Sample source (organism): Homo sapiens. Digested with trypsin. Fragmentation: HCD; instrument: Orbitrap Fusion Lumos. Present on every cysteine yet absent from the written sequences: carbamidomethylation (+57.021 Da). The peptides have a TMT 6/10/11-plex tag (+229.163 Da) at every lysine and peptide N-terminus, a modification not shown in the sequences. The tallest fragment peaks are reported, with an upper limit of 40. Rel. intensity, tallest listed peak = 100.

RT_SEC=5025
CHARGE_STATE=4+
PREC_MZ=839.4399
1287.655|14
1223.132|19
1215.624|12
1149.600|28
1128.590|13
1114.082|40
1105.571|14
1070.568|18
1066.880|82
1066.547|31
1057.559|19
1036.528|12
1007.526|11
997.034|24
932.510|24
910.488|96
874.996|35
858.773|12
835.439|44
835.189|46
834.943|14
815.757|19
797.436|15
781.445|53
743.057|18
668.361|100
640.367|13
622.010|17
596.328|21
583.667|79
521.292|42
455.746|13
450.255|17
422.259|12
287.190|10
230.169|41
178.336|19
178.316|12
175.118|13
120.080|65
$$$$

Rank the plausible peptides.
GYAFIEFASFEDAKEALNSCNKR
Conf.: firm

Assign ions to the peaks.
668.361 → b4
910.488 → b6
583.667 → y11^3
120.080 → imm(F)
781.445 → b5
835.189 → precursor-NH3^4
835.439 → precursor-NH3^4 M+1
521.292 → b3
230.169 → intact tag
1114.082 → y15^2
874.996 → y11^2
1149.600 → y16^2
997.034 → y13^2
932.510 → y12^2
596.328 → y8^2
1057.559 → b7
815.757 → y17^3
1223.132 → y17^2
743.057 → y15^3
1070.568 → y14^2
622.010 → y12^3
450.255 → b2
1287.655 → y18^2
1105.571 → y15-NH3^2
834.943 → precursor-H2O^4
175.118 → y1
1128.590 → b8
640.367 → a4
858.773 → y18^3
422.259 → a2
1215.624 → b9
1007.526 → y6
287.190 → b1

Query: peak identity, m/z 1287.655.
At m/z 1287.655: y18^2, corresponding to the last 18 residues (EFASFEDAKEALNSCNKR), charge 2+.

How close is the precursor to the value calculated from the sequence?
The m/z calculates to 839.4404, so the error is -0.5 ppm.

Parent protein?
Nucleolin (NCL, P19338), residues 524 to 546.

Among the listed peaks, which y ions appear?
y1, y6, y8, y11, y12, y13, y14, y15, y16, y17 and y18.